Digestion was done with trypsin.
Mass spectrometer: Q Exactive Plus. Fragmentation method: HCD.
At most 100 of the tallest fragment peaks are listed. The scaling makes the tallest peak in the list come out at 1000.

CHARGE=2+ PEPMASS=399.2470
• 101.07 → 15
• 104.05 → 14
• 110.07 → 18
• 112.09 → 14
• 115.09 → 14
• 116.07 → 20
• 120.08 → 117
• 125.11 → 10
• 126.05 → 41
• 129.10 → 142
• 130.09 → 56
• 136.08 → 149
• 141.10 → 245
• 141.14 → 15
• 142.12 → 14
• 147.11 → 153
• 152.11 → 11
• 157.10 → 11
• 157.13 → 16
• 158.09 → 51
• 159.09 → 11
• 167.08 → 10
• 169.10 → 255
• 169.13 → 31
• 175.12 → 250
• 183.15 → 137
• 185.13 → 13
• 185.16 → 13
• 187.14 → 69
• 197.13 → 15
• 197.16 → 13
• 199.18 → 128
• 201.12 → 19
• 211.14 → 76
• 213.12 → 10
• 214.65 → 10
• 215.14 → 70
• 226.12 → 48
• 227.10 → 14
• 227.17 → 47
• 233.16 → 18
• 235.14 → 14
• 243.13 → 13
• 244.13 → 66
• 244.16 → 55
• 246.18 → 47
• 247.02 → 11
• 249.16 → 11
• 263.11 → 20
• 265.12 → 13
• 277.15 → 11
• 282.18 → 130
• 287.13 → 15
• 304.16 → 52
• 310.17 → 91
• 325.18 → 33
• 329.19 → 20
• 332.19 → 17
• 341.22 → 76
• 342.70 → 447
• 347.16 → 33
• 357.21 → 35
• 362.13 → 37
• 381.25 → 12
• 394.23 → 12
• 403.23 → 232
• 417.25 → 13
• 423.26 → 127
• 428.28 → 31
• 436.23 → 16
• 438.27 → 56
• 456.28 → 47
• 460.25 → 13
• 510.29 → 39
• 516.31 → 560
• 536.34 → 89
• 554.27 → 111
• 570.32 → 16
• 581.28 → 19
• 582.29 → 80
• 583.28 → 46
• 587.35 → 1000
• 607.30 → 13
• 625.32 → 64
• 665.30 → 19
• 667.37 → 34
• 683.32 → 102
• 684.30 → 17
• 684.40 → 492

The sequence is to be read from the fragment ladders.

The precursor at m/z 399.2470 with charge 2+ has a neutral mass of 796.479 Da.

y ions read from the C-terminal end; the starting point is water plus a proton (19.018):
y1 175.12: +156.10 = R
y2 304.16: +129.04 = E
y3 403.23: +99.07 = V
y4 516.31: +113.08 = L/I
y5 587.35: +71.04 = A
y6 684.40: +97.05 = P
Step from the last y ion to MH+: 113.09 = L/I

b series (read from the N-terminus; start 1.007, a proton):
b2 211.14: +210.13 = possibly L/I + P (order not shown)
b3 282.18: +71.04 = A

Matched peptide: LPALVER. Calculated mass: 796.481 Da. The steps do not tell L from I, so the letters chosen there are not shown by the ladders.

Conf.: 99%
What each peak is: y_1 175.12; y_2 304.16; y_3 403.23; y_4 516.31; y_5 587.35; y_6 684.40; y_6²⁺ 342.70; b_2 211.14; b_3 282.18; y_1-NH3 158.09; y_2-NH3 287.13; y_5-NH3 570.32; y_6-NH3 667.37; a_2 183.15; internal-PA-CO 141.10; internal-AL-CO 157.13; internal-PA 169.10; internal-AL 185.13; internal-PALV 381.25; internal-PALVE 510.29; immonium R-NH3 112.09